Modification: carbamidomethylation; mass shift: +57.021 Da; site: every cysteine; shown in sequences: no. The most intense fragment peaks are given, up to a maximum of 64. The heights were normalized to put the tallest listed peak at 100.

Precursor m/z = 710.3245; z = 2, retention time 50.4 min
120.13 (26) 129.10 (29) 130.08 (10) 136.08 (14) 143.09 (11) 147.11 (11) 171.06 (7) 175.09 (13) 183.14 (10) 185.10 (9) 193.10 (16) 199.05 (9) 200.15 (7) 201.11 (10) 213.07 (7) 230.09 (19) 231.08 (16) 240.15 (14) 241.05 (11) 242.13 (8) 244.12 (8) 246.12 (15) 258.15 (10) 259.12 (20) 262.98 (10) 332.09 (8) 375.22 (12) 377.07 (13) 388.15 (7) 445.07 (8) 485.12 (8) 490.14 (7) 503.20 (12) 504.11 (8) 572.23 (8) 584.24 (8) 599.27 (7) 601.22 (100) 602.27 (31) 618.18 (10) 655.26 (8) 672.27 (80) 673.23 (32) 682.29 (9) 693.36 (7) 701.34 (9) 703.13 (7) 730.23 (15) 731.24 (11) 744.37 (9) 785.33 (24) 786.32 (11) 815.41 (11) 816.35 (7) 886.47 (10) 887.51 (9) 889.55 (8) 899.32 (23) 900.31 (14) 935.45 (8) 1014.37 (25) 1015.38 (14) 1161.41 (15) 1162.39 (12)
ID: EEFDNLAPEEAR (99%)
Modifications: none | Explained intensity: 55% | Protein match: Reticulocalbin-3 (A0A913Y6S9) | Protein positions: 57-68 | Measured neutral mass: 1418.634 Da | Stretches of unproven order: D4-N5, P8-E9
Annotated peaks:
120.13 (26)(immonium F) 129.10 (29)(?) 130.08 (10)(?) 136.08 (14)(?) 143.09 (11)(?) 147.11 (11)(?) 171.06 (7)(?) 175.09 (13)(y1) 183.14 (10)(?) 185.10 (9)(?) 193.10 (16)(?) 199.05 (9)(?) 200.15 (7)(?) 201.11 (10)(?) 213.07 (7)(?) 230.09 (19)(?) 231.08 (16)(?) 240.15 (14)(?) 241.05 (11)(?) 242.13 (8)(?) 244.12 (8)(?) 246.12 (15)(y2) 258.15 (10)(?) 259.12 (20)(b2) 262.98 (10)(?) 332.09 (8)(?) 375.22 (12)(y3) 377.07 (13)(?) 388.15 (7)(b3-H2O) 445.07 (8)(?) 485.12 (8)(?) 490.14 (7)(?) 503.20 (12)(b4-H2O) 504.11 (8)(?) 572.23 (8)(?) 584.24 (8)(y5-NH3) 599.27 (7)(?) 601.22 (100)(y5) 602.27 (31)(y5 isotope) 618.18 (10)(b5-NH3) 655.26 (8)(y6-NH3) 672.27 (80)(y6) 673.23 (32)(y6 isotope) 682.29 (9)(?) 693.36 (7)(?) 701.34 (9)(prec-H2O++) 703.13 (7)(?) 730.23 (15)(b6-H2O) 731.24 (11)(?) 744.37 (9)(?) 785.33 (24)(y7) 786.32 (11)(y7 isotope) 815.41 (11)(?) 816.35 (7)(?) 886.47 (10)(?) 887.51 (9)(?) 889.55 (8)(?) 899.32 (23)(y8 or b8-NH3) 900.31 (14)(?) 935.45 (8)(?) 1014.37 (25)(y9) 1015.38 (14)(y9 isotope) 1161.41 (15)(y10) 1162.39 (12)(y10 isotope)

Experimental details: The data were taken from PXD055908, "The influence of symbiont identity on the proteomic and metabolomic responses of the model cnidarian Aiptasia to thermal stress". organism=Exaiptasia diaphana. Sample conditions: material: host tissue fraction (symbionts removed). enzyme=trypsin. Run on Orbitrap Fusion Lumos, fragmented with HCD. Fragment masses are of low resolution, good to about 0.5 m/z.